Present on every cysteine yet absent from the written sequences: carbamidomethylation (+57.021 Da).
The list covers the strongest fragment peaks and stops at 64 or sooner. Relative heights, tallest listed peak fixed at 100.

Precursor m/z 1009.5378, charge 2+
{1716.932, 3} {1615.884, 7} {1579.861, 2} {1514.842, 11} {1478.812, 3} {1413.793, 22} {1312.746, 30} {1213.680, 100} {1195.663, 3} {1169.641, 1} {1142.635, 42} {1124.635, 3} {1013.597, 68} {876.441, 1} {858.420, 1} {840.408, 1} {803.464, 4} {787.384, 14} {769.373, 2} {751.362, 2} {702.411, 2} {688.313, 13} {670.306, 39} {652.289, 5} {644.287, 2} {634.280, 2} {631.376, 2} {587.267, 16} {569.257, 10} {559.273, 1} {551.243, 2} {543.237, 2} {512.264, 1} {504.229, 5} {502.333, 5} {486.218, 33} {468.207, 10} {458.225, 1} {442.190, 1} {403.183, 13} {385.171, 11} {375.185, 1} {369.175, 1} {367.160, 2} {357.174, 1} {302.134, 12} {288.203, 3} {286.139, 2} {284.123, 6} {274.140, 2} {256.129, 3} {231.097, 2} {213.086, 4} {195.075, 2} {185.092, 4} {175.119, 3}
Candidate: (ac)-STATTTTVAEPITAETILR - 99%
Elemental formula: C86H148N22O33; Error: +1.6 ppm; Matched intensity: 81%; Bonds covered: 15 of 18; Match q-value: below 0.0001
Assigned peaks:
y1: 175.12
b2-H2O: 213.09
b2: 231.10
a3: 274.14
b3-H2O: 284.12
y2: 288.20
b3: 302.13
a4: 375.19
b4-H2O: 385.17
b4: 403.18
b5-H2O: 486.22
y4: 502.33
b5: 504.23
b6-H2O: 587.27
y5: 631.38
b7-H2O: 688.31
y6: 702.41
b8-H2O: 787.38
y7: 803.46
b9-H2O: 858.42
b9: 876.44
y9: 1013.60
y10-H2O: 1124.64
y10: 1142.64
y11-H2O: 1195.66
y11: 1213.68
y12: 1312.75
y13: 1413.79
y14: 1514.84
y15: 1615.88
y16: 1716.93

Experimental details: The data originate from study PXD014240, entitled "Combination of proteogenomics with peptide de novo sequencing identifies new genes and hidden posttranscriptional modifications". The sample was sourced from Sordaria macrospora. Conditions of this sample: strain: R19027 (wild type); genotype: wild type; genome: PRJNA391581; material: mycelium; time: 7 days; medium: BMM liquid medium; method: trypsin digestion, pH 8. Digest: trypsin.